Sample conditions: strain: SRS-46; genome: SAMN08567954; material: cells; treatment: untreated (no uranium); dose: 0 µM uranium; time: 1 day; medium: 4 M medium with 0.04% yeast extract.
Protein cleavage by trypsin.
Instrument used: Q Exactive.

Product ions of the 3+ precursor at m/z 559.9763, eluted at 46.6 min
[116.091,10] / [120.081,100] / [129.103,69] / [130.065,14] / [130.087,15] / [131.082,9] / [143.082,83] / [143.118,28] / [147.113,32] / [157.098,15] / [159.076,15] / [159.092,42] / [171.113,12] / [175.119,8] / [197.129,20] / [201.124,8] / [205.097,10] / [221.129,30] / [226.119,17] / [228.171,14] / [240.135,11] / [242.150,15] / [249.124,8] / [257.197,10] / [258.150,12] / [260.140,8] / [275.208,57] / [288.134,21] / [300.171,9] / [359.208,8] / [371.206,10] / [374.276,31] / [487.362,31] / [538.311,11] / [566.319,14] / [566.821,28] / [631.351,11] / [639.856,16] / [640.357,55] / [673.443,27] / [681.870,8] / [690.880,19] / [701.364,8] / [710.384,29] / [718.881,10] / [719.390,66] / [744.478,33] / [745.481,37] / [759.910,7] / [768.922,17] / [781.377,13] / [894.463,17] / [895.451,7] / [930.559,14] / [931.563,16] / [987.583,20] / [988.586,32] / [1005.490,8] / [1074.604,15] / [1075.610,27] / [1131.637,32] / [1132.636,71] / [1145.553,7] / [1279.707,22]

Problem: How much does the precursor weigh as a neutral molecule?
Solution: Subtract 1.00728 from the m/z and multiply the result by 3: 1676.907 Da.

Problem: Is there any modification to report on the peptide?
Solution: None.

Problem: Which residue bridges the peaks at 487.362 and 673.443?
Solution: The distance between the peaks is 186.081, which fits the residue mass of tryptophan (W), 186.079.

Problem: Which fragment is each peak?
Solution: y1 147.113, y2 275.208, y3 374.276, y4 487.362, y5 673.443, y6 744.478, y7 930.559, y8 987.583, y9 1074.604, y10 1131.637, y10(2+) 566.319, y11(2+) 639.856, y13(2+) 718.881, b2 143.082, b3 242.150, b11 1005.490, y1-18 129.103, y1-17 130.087, y2-18 257.197, y12-17(2+) 681.870, y13-17(2+) 710.384, y14-17(2+) 759.910, internal GT-28 131.082, internal AV-28 143.118, internal VG 157.098, internal GT 159.076, internal AV 171.113, internal FG 205.097, internal TF-28 221.129, internal VK 228.171, internal TF 249.124, internal WL 300.171, internal AWL 371.206, Imm-F 120.081, Imm-W 159.092, y7 M+1 931.563

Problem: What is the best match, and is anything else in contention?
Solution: AAVGTFGSGWAWLVKK
Conf.: near certain, 99%
Runners-up: -